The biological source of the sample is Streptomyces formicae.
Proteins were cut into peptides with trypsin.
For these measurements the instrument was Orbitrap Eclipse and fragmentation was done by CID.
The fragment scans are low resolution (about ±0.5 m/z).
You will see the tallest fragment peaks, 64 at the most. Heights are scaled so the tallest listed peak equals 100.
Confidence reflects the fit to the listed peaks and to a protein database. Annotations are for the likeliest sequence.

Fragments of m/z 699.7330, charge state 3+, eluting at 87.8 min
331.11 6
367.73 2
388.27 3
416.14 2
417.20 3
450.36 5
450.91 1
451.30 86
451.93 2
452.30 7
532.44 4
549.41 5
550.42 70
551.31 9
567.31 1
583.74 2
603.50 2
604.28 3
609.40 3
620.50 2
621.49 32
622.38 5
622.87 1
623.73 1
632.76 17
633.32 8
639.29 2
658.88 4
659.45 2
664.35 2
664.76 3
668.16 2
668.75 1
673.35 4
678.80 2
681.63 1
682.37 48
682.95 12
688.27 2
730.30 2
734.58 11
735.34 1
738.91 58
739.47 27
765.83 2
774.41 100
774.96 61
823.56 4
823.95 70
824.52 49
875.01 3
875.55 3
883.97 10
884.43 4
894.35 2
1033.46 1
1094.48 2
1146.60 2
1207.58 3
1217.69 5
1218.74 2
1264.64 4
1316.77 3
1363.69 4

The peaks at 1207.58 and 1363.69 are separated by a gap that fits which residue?
The spacing comes out at 156.11. That corresponds to arginine (R), residue mass 156.10.

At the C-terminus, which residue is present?
It is lysine (K).

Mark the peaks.
451.30 = y1+ | 532.44 = y2-H2O+ | 550.42 = y2+ | 551.31 = y2+ iso1 | 567.31 = b2+ | 603.50 = y3-H2O+ | 621.49 = y3+ | 622.38 = y3+ iso1 | 673.35 = b9-H2O++ | 682.37 = b3+ or b9++ | 734.58 = y4+ | 738.91 = b10++ | 774.41 = b11++ | 823.56 = y12++ | 884.43 = a5+ | 1207.58 = b8+ | 1363.69 = b9+

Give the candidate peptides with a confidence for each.
#1 [TMTpro]-FDDDDVPVRLAVK[TMTpro] - good, 95%

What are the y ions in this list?
y1, y2, y3, y4 and y12.

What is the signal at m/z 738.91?
The ion b10++ accounts for m/z 738.91: the first 10 residues (FDDDDVPVRL), charge 2+.

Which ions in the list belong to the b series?
b2, b8, b9, b10 and b11.